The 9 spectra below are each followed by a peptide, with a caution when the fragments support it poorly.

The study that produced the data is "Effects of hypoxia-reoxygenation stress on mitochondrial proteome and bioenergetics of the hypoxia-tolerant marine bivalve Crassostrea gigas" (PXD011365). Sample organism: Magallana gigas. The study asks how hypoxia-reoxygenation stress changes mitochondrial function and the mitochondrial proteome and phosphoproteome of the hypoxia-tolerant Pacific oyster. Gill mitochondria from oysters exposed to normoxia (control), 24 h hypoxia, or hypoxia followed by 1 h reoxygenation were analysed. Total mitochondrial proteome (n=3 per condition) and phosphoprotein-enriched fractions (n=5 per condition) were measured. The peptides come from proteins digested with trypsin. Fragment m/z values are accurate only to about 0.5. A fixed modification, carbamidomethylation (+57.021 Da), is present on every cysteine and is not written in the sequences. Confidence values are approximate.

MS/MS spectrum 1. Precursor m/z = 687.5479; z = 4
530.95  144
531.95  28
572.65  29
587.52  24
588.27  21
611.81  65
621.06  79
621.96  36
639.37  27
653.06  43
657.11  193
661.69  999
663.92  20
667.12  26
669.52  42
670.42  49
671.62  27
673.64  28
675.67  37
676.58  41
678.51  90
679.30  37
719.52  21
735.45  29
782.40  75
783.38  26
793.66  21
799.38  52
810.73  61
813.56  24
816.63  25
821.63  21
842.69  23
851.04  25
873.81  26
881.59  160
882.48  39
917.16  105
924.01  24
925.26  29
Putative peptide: unassigned

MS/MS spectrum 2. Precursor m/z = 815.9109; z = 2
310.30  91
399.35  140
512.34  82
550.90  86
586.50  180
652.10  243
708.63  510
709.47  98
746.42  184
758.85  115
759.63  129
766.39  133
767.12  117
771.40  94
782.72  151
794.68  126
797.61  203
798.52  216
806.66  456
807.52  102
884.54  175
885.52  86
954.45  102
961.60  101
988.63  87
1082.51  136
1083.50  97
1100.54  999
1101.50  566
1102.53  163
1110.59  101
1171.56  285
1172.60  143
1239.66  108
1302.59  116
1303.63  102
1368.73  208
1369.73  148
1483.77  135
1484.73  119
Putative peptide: none found

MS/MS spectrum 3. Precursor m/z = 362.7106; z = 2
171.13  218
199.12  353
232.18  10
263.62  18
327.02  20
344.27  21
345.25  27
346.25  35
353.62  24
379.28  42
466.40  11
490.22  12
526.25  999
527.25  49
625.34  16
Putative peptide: not identified

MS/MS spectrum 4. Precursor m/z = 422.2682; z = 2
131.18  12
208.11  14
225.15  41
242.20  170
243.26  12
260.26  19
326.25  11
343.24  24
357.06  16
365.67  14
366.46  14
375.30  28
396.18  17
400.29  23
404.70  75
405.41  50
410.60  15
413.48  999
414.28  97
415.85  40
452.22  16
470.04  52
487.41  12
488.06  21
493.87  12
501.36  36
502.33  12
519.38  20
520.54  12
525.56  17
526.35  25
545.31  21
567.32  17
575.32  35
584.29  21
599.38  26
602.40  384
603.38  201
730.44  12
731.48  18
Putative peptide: LQTLQLK (prob. 60%); LQDVKLK (prob. 5%)
The fragments do not clearly separate these candidates.
Peak annotations (first sequence):
131.18  12 <?>
208.11  14 <?>
225.15  41 <b2-NH3>
242.20  170 <b2>
243.26  12 <?>
260.26  19 <y2>
326.25  11 <?>
343.24  24 <b3>
357.06  16 <?>
365.67  14 <?>
366.46  14 <?>
375.30  28 <?>
396.18  17 <?>
400.29  23 <?>
404.70  75 <?>
405.41  50 <?>
410.60  15 <?>
413.48  999 <prec-H2O^2+>
414.28  97 <?>
415.85  40 <?>
452.22  16 <?>
470.04  52 <?>
487.41  12 <?>
488.06  21 <?>
493.87  12 <?>
501.36  36 <y4>
502.33  12 <y4 M+1>
519.38  20 <?>
520.54  12 <?>
525.56  17 <?>
526.35  25 <?>
545.31  21 <?>
567.32  17 <?>
575.32  35 <?>
584.29  21 <b5>
599.38  26 <?>
602.40  384 <y5>
603.38  201 <y5 M+1>
730.44  12 <?>
731.48  18 <?>

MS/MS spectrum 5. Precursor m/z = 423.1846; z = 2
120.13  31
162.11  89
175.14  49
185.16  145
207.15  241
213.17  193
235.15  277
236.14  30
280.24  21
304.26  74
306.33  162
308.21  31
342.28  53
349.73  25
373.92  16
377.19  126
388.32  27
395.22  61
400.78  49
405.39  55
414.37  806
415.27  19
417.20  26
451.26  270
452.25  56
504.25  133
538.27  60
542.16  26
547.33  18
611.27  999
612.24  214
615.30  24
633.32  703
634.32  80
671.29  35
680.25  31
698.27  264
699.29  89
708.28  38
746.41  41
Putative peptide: DPEEAER (prob. 55%)
Peak annotations:
120.13  31 <?>
162.11  89 <?>
175.14  49 <y1>
185.16  145 <a2>
207.15  241 <?>
213.17  193 <b2>
235.15  277 <?>
236.14  30 <?>
280.24  21 <?>
304.26  74 <y2>
306.33  162 <?>
308.21  31 <?>
342.28  53 <b3>
349.73  25 <?>
373.92  16 <?>
377.19  126 <?>
388.32  27 <?>
395.22  61 <?>
400.78  49 <?>
405.39  55 <?>
414.37  806 <prec-H2O^2+>
415.27  19 <?>
417.20  26 <?>
451.26  270 <?>
452.25  56 <?>
504.25  133 <y4>
538.27  60 <?>
542.16  26 <b5>
547.33  18 <?>
611.27  999 <?>
612.24  214 <?>
615.30  24 <y5-H2O>
633.32  703 <y5>
634.32  80 <y5 M+1>
671.29  35 <b6>
680.25  31 <?>
698.27  264 <?>
699.29  89 <?>
708.28  38 <?>
746.41  41 <?>

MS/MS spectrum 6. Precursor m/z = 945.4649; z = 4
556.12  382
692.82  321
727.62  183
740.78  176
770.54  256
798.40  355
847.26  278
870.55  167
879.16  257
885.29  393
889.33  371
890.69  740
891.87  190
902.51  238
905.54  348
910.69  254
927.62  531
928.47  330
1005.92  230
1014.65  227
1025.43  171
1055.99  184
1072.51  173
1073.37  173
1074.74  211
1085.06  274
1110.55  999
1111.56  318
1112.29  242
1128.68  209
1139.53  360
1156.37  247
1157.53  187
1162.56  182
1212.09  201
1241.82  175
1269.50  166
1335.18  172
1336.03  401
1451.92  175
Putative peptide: QMPVHYGSQDLHFVTISSPLATQMPQASGAAYAFK (prob. 90%)
Mods: none; Precursor mass error: +0.6 ppm; Intensity explained: 39%
Peak annotations:
556.12  382 <y11^2+>
692.82  321 <?>
727.62  183 <y7>
740.78  176 <?>
770.54  256 <?>
798.40  355 <?>
847.26  278 <?>
870.55  167 <?>
879.16  257 <?>
885.29  393 <y9>
889.33  371 <?>
890.69  740 <b24^3+>
891.87  190 <?>
902.51  238 <?>
905.54  348 <?>
910.69  254 <?>
927.62  531 <b16^2+>
928.47  330 <?>
1005.92  230 <?>
1014.65  227 <b18^2+>
1025.43  171 <?>
1055.99  184 <?>
1072.51  173 <?>
1073.37  173 <?>
1074.74  211 <?>
1085.06  274 <?>
1110.55  999 <y11>
1111.56  318 <y11 M+1>
1112.29  242 <?>
1128.68  209 <?>
1139.53  360 <?>
1156.37  247 <?>
1157.53  187 <?>
1162.56  182 <b33^3+>
1212.09  201 <?>
1241.82  175 <y12>
1269.50  166 <b23^2+>
1335.18  172 <b24^2+>
1336.03  401 <?>
1451.92  175 <?>

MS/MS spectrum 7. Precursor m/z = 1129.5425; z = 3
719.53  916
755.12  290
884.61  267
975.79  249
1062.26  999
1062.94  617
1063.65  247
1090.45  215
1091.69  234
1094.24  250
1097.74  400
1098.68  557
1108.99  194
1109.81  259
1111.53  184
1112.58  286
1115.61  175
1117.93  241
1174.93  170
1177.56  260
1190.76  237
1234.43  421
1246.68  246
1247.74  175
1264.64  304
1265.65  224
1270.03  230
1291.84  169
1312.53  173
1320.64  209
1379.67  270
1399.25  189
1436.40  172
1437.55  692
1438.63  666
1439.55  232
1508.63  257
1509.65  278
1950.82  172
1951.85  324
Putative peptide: YTIIVSATASDAAPLQYLAPYSGCAM[Oxidation]GEFFR (prob. 90%)
Mods: oxidation on M26; Precursor mass error: +1.7 ppm; Intensity explained: 57%
Peak annotations:
719.53  916 <y12^2+>
755.12  290 <y13^2+>
884.61  267 <?>
975.79  249 <b19^2+>
1062.26  999 <y18^2+>
1062.94  617 <?>
1063.65  247 <?>
1090.45  215 <y9>
1091.69  234 <?>
1094.24  250 <?>
1097.74  400 <y19^2+>
1098.68  557 <?>
1108.99  194 <?>
1109.81  259 <?>
1111.53  184 <?>
1112.58  286 <?>
1115.61  175 <?>
1117.93  241 <?>
1174.93  170 <?>
1177.56  260 <y10 or b23^2+>
1190.76  237 <y21^2+>
1234.43  421 <y22^2+>
1246.68  246 <b13-H2O>
1247.74  175 <b13-H2O M+1>
1264.64  304 <b13>
1265.65  224 <b13 M+1>
1270.03  230 <y23^2+>
1291.84  169 <?>
1312.53  173 <?>
1320.64  209 <?>
1379.67  270 <?>
1399.25  189 <y26^2+>
1436.40  172 <?>
1437.55  692 <y12>
1438.63  666 <y12 M+1>
1439.55  232 <?>
1508.63  257 <y13>
1509.65  278 <y13 M+1>
1950.82  172 <?>
1951.85  324 <?>

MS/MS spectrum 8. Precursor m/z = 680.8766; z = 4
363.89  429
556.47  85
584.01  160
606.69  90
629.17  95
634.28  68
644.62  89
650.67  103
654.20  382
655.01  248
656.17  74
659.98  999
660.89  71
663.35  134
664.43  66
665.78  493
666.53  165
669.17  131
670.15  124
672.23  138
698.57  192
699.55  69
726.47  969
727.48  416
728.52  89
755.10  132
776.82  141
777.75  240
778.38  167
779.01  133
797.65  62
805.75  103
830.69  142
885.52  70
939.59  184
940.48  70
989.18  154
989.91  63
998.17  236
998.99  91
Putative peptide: LIADNLVEDGATIQTGIGNVPAAVLQK (prob. 90%)
Mods: none; Precursor mass error: +0.6 ppm; Intensity explained: 44%
Peak annotations:
363.89  429 <y7^2+>
556.47  85 <?>
584.01  160 <y12^2+>
606.69  90 <?>
629.17  95 <y6>
634.28  68 <y13^2+>
644.62  89 <?>
650.67  103 <?>
654.20  382 <b13-H2O^2+>
655.01  248 <?>
656.17  74 <?>
659.98  999 <?>
660.89  71 <?>
663.35  134 <b13^2+>
664.43  66 <?>
665.78  493 <?>
666.53  165 <?>
669.17  131 <?>
670.15  124 <?>
672.23  138 <?>
698.57  192 <y14^2+>
699.55  69 <?>
726.47  969 <y7>
727.48  416 <?>
728.52  89 <?>
755.10  132 <y15^2+>
776.82  141 <?>
777.75  240 <?>
778.38  167 <b15^2+>
779.01  133 <?>
797.65  62 <?>
805.75  103 <y16^2+>
830.69  142 <?>
885.52  70 <?>
939.59  184 <y9>
940.48  70 <y9 M+1>
989.18  154 <b20-H2O^2+>
989.91  63 <?>
998.17  236 <b20^2+>
998.99  91 <?>

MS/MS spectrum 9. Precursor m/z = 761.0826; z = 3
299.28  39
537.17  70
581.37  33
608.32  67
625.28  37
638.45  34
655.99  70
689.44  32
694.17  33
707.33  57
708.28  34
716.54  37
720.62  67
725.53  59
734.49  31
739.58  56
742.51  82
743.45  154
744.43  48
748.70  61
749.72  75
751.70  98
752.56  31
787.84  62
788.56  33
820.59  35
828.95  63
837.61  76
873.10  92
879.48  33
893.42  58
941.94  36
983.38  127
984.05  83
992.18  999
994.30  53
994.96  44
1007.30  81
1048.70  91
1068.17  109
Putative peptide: GQIPQTPVVQLLNWVANEFK (prob. 90%)
Mods: none; Precursor mass error: -0.3 ppm; Intensity explained: 57%
Peak annotations:
299.28  39 <b3>
537.17  70 <y4>
581.37  33 <b11^2+>
608.32  67 <?>
625.28  37 <b6>
638.45  34 <?>
655.99  70 <?>
689.44  32 <?>
694.17  33 <?>
707.33  57 <y6>
708.28  34 <y6 M+1>
716.54  37 <?>
720.62  67 <?>
725.53  59 <?>
734.49  31 <?>
739.58  56 <?>
742.51  82 <?>
743.45  154 <?>
744.43  48 <?>
748.70  61 <?>
749.72  75 <?>
751.70  98 <?>
752.56  31 <?>
787.84  62 <?>
788.56  33 <?>
820.59  35 <?>
828.95  63 <?>
837.61  76 <b15^2+>
873.10  92 <b16^2+>
879.48  33 <y15^2+>
893.42  58 <y7>
941.94  36 <?>
983.38  127 <y17-H2O^2+ or y17-NH3^2+>
984.05  83 <?>
992.18  999 <y17^2+>
994.30  53 <?>
994.96  44 <?>
1007.30  81 <y8>
1048.70  91 <y18^2+ or b10>
1068.17  109 <b19^2+>